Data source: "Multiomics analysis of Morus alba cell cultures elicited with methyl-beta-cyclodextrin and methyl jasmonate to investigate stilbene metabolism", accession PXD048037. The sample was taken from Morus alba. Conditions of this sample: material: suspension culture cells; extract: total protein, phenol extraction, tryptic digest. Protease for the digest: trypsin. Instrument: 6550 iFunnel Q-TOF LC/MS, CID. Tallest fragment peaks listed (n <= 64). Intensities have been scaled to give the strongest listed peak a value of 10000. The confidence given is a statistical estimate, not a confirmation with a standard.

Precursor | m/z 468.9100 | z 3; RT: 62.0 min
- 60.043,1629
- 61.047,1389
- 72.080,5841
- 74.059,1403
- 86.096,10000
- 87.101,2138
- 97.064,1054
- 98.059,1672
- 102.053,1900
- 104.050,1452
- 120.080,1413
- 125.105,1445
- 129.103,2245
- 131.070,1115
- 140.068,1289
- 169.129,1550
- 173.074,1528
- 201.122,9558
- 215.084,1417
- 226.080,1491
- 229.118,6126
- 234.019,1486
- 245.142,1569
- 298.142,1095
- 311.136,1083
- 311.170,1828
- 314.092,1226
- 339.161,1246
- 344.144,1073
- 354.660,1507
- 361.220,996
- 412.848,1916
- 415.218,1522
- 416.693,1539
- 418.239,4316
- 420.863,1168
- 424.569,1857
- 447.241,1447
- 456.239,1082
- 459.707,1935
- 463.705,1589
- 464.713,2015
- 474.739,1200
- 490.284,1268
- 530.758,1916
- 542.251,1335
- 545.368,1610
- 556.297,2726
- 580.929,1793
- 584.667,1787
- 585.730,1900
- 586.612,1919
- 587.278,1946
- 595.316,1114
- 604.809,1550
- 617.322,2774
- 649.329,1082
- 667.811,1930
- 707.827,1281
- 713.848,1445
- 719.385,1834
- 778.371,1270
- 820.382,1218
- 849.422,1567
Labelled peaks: 361.220 (y3) | 418.239 (y4) | 245.142 (y5²⁺) | 849.422 (y8) | 229.118 (b2) | 344.144 (b3) | 556.297 (b5) | 201.122 (a2) | 72.080 (Imm-V) | 74.059 (Imm-T) | 86.096 (Imm-L/I)
Matches: {"DIDLVMTQAGVSR": 0.99}
Theoretical neutral mass: 1403.7079 Da
Precursor error: +0.2 ppm
Matched intensity: 35%
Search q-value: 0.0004
Residues the ladder does not order: D1-I2, L4-V5, M6-Q8, V11-R13